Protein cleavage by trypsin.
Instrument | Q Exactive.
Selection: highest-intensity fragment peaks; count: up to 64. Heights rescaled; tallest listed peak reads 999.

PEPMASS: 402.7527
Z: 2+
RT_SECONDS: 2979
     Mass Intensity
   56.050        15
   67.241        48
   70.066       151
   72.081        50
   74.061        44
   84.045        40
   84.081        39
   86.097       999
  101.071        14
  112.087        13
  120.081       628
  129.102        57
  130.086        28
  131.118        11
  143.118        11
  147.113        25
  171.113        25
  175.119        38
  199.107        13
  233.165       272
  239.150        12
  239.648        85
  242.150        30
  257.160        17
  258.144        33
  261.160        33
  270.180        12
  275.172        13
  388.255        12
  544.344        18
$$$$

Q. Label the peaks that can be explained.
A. 147.113 y1 +K; 275.172 y2 +Q; 388.255 y3 +L; 544.344 y5 +GV; 261.160 b2 +LF; 129.102 y1-18; 130.086 y1-17; 257.160 y2-18; 258.144 y2-17; 233.165 a2; 242.150 int. LQ; 270.180 int. GVL; 72.081 imm(V); 84.045 imm(Q-17); 84.081 imm(K-17); 86.097 imm(L/I); 101.071 imm(Q); 120.081 imm(F)

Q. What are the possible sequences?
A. LFGVLQK
Estimated probability: 0.95